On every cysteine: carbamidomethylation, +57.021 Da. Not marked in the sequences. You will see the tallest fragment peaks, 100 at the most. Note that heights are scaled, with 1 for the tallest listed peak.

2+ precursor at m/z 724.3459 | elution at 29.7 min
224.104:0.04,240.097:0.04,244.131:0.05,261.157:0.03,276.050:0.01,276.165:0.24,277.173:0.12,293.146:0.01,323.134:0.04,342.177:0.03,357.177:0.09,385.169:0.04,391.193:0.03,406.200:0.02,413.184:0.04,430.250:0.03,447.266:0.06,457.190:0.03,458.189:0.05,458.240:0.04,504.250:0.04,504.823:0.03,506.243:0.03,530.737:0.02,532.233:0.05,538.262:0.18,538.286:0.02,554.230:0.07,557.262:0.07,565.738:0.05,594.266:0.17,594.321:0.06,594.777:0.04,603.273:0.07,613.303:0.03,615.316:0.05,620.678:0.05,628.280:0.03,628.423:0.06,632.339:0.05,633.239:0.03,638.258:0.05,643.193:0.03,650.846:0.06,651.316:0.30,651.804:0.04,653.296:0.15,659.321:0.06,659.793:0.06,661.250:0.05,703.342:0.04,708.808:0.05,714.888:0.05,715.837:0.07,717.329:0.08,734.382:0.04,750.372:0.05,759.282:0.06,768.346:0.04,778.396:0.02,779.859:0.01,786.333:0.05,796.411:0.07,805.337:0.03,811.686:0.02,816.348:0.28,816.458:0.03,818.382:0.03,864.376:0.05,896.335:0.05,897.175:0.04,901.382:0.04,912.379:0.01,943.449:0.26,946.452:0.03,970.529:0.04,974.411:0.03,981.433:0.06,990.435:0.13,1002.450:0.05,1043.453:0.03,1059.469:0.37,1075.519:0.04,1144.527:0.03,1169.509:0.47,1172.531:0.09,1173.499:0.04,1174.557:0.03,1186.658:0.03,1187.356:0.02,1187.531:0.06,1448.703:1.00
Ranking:
1. FLQDKYDFDTR	0.99
Matched intensity: 34% | Cleavages seen: 8 of 10 | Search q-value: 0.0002 | Source protein: Acyl-CoA dehydrogenase, short-chain specific (CCNA_01369, A0A0H3C7X5) | Residues: 19-29 | Precursor neutral mass: 1446.677 Da | Peptide ends: one end was not made by the enzyme | Residues whose order the peaks leave open: F1-L2, T10-R11
Peak assignments:
  276.165 y2
  391.193 y3
  538.262 y4
  653.296 y5
  816.348 y6
  1059.469 y8
  1187.531 y9
  594.266 y9^2
  261.157 b2
  504.250 b4
  632.339 b5
  1172.531 b9
  1169.509 y9-H2O
  615.316 b5-NH3
  628.280 b10-H2O^2
  1144.527 a9
  715.837 prec-NH3^2
  357.177 int LQD

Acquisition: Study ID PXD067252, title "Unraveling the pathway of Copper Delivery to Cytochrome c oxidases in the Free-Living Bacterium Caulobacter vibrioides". In terms of species, the sample is from Caulobacter vibrioides NA1000. Sample details: strain: NA1000; material: whole cells. Protein digestion was performed with trypsin. The instrument used was timsTOF Pro.